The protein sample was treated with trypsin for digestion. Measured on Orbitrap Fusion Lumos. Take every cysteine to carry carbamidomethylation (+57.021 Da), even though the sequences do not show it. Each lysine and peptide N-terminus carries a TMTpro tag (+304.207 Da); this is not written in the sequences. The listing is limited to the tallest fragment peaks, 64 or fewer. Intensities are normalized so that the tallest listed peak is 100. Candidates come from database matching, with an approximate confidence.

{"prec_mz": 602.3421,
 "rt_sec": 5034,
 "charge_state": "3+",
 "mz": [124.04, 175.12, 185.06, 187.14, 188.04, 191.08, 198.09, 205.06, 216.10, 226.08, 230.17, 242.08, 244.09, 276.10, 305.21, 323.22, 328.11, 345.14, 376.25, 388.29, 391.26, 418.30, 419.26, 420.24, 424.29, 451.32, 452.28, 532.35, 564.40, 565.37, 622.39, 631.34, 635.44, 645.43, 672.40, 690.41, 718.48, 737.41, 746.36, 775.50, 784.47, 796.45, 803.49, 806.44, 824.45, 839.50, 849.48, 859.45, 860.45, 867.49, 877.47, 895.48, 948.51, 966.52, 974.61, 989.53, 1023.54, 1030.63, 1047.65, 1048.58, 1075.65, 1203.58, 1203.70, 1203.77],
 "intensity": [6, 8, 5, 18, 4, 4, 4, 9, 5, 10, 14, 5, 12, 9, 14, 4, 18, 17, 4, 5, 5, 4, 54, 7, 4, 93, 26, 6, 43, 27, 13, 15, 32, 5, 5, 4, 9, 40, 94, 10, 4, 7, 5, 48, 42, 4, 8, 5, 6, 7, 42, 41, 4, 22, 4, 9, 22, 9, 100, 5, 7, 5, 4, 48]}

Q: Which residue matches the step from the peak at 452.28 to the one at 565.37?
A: The difference is 113.09, which corresponds to leucine or isoleucine (L/I), residue mass 113.08.

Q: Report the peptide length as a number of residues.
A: 12 amino acid residues.

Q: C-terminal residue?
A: K, that is, lysine.

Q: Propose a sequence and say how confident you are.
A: FLGDSAAGM(ox)AIK - 99%

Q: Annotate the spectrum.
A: 205.06 internal GM(ox); 276.10 internal AGM(ox); 305.21 intact tag; 345.14 internal DSAA; 424.29 a(1); 451.32 y(1); 452.28 b(1); 564.40 y(2); 565.37 b(2); 622.39 b(3); 635.44 y(3); 718.48 y(4)-CH4SO; 737.41 b(4); 775.50 y(5)-CH4SO; 796.45 a(5); 806.44 b(5)-H2O; 824.45 b(5); 839.50 y(5); 867.49 a(6); 877.47 b(6)-H2O; 895.48 b(6); 948.51 b(7)-H2O; 966.52 b(7); 1023.54 b(8)